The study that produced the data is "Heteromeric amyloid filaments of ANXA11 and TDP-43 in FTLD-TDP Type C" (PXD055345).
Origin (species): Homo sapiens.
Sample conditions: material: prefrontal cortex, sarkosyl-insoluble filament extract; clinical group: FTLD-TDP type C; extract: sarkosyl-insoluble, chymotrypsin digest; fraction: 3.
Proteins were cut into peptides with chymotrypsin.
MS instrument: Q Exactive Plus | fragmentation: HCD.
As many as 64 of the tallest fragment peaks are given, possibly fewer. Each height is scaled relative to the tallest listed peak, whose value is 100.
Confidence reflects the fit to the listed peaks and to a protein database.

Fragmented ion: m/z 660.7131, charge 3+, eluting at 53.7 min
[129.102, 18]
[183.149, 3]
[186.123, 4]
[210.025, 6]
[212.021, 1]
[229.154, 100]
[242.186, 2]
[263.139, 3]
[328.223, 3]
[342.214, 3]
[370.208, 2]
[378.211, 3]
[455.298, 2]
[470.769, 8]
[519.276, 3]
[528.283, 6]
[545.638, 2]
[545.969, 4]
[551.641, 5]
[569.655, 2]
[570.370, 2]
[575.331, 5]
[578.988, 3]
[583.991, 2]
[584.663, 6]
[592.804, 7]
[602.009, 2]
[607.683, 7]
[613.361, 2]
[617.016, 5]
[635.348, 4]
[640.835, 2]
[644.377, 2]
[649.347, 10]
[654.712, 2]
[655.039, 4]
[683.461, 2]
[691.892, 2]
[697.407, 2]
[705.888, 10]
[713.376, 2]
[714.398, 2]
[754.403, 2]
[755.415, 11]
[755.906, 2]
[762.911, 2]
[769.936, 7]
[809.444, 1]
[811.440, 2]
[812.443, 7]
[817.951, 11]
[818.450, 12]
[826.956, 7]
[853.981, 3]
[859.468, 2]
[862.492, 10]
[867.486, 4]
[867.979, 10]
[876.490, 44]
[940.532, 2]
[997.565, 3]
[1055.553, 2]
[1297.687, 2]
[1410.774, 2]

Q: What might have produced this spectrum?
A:
* KVQRQDGKDEIIKNVPL (99%)

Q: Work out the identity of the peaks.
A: int. GK (186.123); y2 (229.154); int. IK (242.186); y3 (328.223); int. KNV (342.214); b6^2 (378.211); int. IKNV (455.298); b8^2 (470.769); b9-18^2 (519.276); b9^2 (528.283); b10^2 (592.804); y11^2 (613.361); b11-17^2 (640.835); b11^2 (649.347); precursor-18^3 (654.712); precursor-17^3 (655.039); b12^2 (705.888); b6 (755.415); b13^2 (769.936); b7 (812.443); b14-18^2 (817.951); b14-17^2 (818.450); b14^2 (826.956); b15-18^2 (867.486); b15-17^2 (867.979); b15^2 (876.490); b8 (940.532); b9 (1055.553); b11 (1297.687); b12 (1410.774)

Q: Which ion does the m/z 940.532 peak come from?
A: Assignment for m/z 940.532: b8, i.e. the first 8 residues (KVQRQDGK), charge 1+.